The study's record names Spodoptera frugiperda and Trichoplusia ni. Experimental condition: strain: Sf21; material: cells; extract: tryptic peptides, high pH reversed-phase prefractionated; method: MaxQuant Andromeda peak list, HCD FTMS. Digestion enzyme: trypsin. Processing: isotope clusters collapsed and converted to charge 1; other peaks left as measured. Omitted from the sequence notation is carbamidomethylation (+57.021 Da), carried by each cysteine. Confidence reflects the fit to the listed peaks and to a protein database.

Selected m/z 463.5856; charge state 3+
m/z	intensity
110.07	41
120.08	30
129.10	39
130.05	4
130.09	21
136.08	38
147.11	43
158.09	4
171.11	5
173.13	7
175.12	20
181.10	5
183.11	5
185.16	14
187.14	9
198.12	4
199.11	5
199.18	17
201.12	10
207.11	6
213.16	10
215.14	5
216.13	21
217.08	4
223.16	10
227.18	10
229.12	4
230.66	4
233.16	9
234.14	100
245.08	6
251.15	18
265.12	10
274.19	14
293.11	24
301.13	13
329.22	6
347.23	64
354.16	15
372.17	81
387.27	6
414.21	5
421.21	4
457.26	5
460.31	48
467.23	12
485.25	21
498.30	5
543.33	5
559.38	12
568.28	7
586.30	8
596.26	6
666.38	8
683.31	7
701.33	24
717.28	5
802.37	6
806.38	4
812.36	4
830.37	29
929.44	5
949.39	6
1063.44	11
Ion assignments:
110.07 Imm-H
129.10 y1-H2O
130.09 y1-NH3
136.08 Imm-Y
147.11 y1
173.13 int. LS-CO
183.11 int. LS-H2O
185.16 int. VI-CO
187.14 int. IT-CO
199.18 int. IL-CO
201.12 int. LS
207.11 a2
213.16 int. VI
215.14 int. IT
216.13 y2-H2O
217.08 int. TD
223.16 int. HI-CO
227.18 int. IL
229.12 int. EV
230.66 y4++
234.14 y2
245.08 int. DE
251.15 int. HI
301.13 int. YH
329.22 y3-H2O
347.23 y3
354.16 b3-H2O
372.17 b3
414.21 int. YHI
457.26 a4
460.31 y4
467.23 int. HITD
485.25 b4
559.38 y5
568.28 b5-H2O
586.30 b5
683.31 b6-H2O
701.33 b6
802.37 a7
812.36 b7-H2O
830.37 b7
929.44 b8
Suggested sequence: AYHITDEVILSK (confidence 99%)
Modifications: none
Formula: C63H101N15O20
Bonds covered: 9 of 11
Order taken from the database: A1-H3